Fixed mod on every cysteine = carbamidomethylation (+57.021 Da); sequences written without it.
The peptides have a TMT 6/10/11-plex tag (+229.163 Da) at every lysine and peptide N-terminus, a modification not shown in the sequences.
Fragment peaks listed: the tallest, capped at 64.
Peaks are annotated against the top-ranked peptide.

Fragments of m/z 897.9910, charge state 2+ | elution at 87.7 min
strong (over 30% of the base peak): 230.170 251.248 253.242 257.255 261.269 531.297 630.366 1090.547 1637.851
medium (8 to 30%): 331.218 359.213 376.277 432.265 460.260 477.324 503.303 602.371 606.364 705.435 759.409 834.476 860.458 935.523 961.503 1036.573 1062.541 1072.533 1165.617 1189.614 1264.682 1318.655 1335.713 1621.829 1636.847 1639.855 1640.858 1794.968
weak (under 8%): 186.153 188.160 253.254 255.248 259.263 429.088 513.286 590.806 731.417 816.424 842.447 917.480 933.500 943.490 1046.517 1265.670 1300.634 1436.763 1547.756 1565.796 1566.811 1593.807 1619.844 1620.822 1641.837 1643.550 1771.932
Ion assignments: 376.28 y1, 477.32 y2, 606.36 y3, 705.44 y4, 834.48 y5, 935.52 y6, 1036.57 y7, 1165.62 y8, 1264.68 y9, 1335.71 y10, 1436.76 y11, 359.21 b1, 460.26 b2, 531.30 b3, 630.37 b4, 759.41 b5, 860.46 b6, 961.50 b7, 1090.55 b8, 1189.61 b9, 1318.66 b10, 513.29 b3-H2O, 842.45 b6-H2O, 943.49 b7-H2O, 1072.53 b8-H2O, 331.22 a1, 432.27 a2, 503.30 a3, 602.37 a4, 731.42 a5, 1794.97 parent, 230.17 tag ion
Peptide matches:
1. ETAVETTEVETK 0.99
Molecular formula: C71[13C]8H133N15[15N]2O29; Calculated monoisotopic mass: 1793.9664 Da; Precursor error: +0.6 ppm; Bond coverage: 11 of 11

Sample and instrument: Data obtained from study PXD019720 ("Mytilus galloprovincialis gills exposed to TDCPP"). Sample organism: Mytilus galloprovincialis. Sample details: run type: fraction series; material: gills; mixed conditions: control, solvent control (acetone) and TDCPP 10 µg/L at 7 and 28 days; extract: high pH reversed-phase peptide fraction; fraction: fraction 1. Proteolytic enzyme: trypsin. Acquisition was done on LTQ Orbitrap Elite.